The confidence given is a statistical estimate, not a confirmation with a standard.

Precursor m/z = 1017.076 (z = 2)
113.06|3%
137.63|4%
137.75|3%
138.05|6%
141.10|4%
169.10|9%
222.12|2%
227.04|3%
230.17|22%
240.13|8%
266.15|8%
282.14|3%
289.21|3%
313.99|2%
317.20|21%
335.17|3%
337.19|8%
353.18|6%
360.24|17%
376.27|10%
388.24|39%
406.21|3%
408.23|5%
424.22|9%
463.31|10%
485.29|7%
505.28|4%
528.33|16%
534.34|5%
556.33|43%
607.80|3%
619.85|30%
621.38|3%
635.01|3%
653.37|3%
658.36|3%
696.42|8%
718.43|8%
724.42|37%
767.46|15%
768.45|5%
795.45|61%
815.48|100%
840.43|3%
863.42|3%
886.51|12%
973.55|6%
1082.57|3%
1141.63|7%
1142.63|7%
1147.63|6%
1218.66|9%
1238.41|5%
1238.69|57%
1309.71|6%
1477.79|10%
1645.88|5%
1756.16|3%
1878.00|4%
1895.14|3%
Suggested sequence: [TMT6plex]-SAPAPAAPPASAPPSASK[TMT6plex]
Est. probability: 99%
Molecular formula: C85[13C]8H151N21[15N]2O27 | Protein match: Eukaryotic translation initiation factor 3 subunit A (EIF3A, A0A8V0XE72) | Protein positions: 1338-1355 | Neutral mass: 2032.137 Da | Residues the ladder does not order: P9-A10
Peak assignments:
| m/z | ion |
|---|---|
| 141.10 | internal-AP-CO |
| 169.10 | internal-AP |
| 230.17 | whole tag |
| 240.13 | internal-APA |
| 266.15 | internal-PAP |
| 282.14 | internal-PPS |
| 289.21 | a1 |
| 317.20 | b1 |
| 337.19 | internal-APAP |
| 360.24 | a2 |
| 376.27 | y1 |
| 388.24 | b2 |
| 424.22 | internal-PPASA |
| 463.31 | y2 |
| 485.29 | b3 |
| 505.28 | internal-PAPAAP |
| 528.33 | a4 |
| 534.34 | y3 |
| 556.33 | b4 |
| 619.85 | y11(2+) |
| 621.38 | y4 |
| 653.37 | b5 |
| 696.42 | a6 |
| 718.43 | y5 |
| 724.42 | b6 |
| 767.46 | a7 |
| 795.45 | b7 |
| 815.48 | y6 |
| 886.51 | y7 |
| 973.55 | y8 |
| 1141.63 | y10 |
| 1142.63 | y10+i |
| 1147.63 | b11 |
| 1218.66 | b12 |
| 1238.69 | y11 |
| 1309.71 | y12 |
| 1645.88 | y16 |

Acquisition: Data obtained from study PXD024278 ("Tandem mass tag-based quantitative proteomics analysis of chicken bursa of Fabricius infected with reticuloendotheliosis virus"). Source species: Gallus gallus. The sample: strain: specific-pathogen-free chicken; material: bursa of Fabricius; fraction: 5. Enzyme: trypsin. Measured on Q Exactive Plus (HCD).